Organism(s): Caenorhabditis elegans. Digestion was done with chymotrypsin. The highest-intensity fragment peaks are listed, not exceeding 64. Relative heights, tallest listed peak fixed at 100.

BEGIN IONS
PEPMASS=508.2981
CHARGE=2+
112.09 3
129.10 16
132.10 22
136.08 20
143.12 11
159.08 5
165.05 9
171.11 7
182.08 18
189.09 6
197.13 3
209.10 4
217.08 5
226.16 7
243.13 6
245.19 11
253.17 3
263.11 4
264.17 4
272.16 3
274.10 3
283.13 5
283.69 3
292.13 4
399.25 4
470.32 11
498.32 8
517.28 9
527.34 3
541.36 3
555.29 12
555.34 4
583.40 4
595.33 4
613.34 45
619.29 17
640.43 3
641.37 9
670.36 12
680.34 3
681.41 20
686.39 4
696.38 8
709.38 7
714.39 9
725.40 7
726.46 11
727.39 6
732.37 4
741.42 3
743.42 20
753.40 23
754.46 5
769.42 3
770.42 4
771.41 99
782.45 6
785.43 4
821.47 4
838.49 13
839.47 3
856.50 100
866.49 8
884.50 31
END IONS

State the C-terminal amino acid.
Leucine or isoleucine (L/I).

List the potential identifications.
1. RKNVDTGLL (0.99)

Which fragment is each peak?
{"112.09": "imm R-NH3", "132.10": "y1", "245.19": "y2", "272.16": "int TGL", "274.10": "int DTG", "399.25": "b3", "470.32": "a4", "498.32": "b4", "595.33": "b5-H2O", "613.34": "b5", "686.39": "a6", "696.38": "b6-H2O", "714.39": "b6", "743.42": "a7", "753.40": "b7-H2O", "771.41": "b7", "856.50": "a8", "866.49": "b8-H2O", "884.50": "b8"}

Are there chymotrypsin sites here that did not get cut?
1 found, after L8.

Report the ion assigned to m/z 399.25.
The m/z 399.25 peak is b3, meaning the first 3 residues (RKN), charge 1+.